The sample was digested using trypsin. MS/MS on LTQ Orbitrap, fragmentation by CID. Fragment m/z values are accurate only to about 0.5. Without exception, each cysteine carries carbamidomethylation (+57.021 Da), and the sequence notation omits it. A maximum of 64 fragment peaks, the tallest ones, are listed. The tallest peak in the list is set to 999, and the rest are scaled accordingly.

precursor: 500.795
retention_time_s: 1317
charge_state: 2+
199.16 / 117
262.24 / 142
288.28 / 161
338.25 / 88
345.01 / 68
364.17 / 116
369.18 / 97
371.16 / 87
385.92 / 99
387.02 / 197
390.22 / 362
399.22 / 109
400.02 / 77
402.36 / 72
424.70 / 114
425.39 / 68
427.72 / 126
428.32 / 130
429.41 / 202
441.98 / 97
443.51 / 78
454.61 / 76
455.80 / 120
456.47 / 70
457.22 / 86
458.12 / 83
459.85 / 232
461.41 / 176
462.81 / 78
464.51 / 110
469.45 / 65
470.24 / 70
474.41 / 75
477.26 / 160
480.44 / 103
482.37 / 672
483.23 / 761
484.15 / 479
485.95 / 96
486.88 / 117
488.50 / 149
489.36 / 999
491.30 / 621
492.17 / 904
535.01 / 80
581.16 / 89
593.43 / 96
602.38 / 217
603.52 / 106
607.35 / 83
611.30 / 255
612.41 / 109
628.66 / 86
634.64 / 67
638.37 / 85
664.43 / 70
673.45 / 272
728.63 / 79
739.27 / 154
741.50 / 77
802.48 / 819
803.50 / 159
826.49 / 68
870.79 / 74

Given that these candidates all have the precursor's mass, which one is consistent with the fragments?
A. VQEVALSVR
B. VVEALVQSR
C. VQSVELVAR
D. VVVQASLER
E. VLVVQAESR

B, VVEALVQSR.

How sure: 0.99
Assigned peaks:
262.24: y2
390.22: y3
489.36: y4
602.38: y5
673.45: y6
802.48: y7
199.16: b2
399.22: b4
611.30: b6
826.49: b8
593.43: b6-H2O
492.17: precursor-H2O 2+
603.52: y5 M+1
612.41: b6 M+1
803.50: y7 M+1